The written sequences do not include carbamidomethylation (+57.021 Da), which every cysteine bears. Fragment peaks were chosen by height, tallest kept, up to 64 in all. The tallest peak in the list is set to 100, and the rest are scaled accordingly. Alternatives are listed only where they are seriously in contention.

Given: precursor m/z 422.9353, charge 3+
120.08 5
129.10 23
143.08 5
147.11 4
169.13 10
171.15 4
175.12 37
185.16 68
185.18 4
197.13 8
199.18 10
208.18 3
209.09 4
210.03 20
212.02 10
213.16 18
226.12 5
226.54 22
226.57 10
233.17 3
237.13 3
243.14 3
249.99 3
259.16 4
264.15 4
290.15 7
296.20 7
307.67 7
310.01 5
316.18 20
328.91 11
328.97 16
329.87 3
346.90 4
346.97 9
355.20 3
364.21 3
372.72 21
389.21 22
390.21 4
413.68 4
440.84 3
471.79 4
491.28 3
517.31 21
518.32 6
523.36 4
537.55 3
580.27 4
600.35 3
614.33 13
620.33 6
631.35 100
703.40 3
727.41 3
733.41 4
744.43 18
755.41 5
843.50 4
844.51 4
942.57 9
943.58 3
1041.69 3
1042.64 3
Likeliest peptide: KPVVVINKVDR
Estimated probability: 99%
PTMs: none
Theoretical neutral mass: 1265.7820 Da
Error: +1.7 ppm
Intensity explained: 62%
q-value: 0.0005
Observed mass: 1265.784 Da
Specificity: one end was not made by the enzyme
Residues whose order the peaks leave open: K1-V3
Peak identities: {"631.35": "y5", "185.16": "int VI-CO", "175.12": "y1", "389.21": "y3", "517.31": "y4", "372.72": "y6++", "316.18": "y5++", "744.43": "y6", "213.16": "int VI", "614.33": "y5-NH3", "169.13": "int PV-CO", "942.57": "y8", "197.13": "int PV", "296.20": "int PVV", "307.67": "y5-NH3++", "290.15": "y2", "259.16": "y4++", "471.79": "y8++", "523.36": "b5", "843.50": "y7", "243.14": "int NK", "364.21": "y6-NH3++", "727.41": "y6-NH3"}

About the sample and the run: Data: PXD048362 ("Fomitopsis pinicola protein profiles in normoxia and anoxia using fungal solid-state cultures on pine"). The sample under study is from Fomitopsis pinicola. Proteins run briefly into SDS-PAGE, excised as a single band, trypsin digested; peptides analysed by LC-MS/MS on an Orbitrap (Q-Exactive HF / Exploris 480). The digesting enzyme was trypsin. The experiment used Orbitrap Exploris 480 as its mass spectrometer.